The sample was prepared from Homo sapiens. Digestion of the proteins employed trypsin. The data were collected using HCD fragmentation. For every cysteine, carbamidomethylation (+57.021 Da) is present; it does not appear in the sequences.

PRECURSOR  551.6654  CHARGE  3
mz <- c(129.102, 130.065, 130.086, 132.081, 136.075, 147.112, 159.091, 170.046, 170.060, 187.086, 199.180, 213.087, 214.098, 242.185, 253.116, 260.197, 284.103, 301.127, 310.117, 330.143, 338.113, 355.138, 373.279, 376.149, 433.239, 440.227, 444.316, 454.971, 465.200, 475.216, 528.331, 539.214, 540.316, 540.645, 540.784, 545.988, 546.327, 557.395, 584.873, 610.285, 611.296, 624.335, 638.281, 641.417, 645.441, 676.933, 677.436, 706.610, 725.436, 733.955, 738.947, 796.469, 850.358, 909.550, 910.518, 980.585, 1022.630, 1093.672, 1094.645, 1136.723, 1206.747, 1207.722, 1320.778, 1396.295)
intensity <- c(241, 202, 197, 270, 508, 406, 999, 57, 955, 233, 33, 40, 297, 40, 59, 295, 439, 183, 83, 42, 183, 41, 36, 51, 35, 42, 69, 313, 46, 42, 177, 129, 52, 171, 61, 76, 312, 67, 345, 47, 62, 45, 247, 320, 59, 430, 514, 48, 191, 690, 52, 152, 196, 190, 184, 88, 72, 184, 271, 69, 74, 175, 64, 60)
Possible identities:
1. WNALLLRNDIALIK, 99%
Modifications: none | Monoisotopic mass: 1651.9774 Da | Error: -1.8 ppm | Matched intensity: 47% | From protein: Chymotrypsin-C (CTRC, Q99895) | Species: Homo sapiens | Observed mass: 1651.974 Da | Residues the ladder does not order: L6-D9
Peak identities: 159.091 imm(W), 733.955 y13^2+, 677.436 y12^2+ isotope, 284.103 b2-NH3, 676.933 y12^2+, 147.112 y1, 584.873 y10^2+, 641.417 y11^2+, 260.197 y2, 129.102 y1-H2O, 130.086 y1-NH3, 725.436 y13-NH3^2+, 301.127 b2, 528.331 y9^2+, 545.988 prec-NH3^3+, 444.316 y4, 557.395 y5, 355.138 b3-NH3, 242.185 y2-H2O, 373.279 y3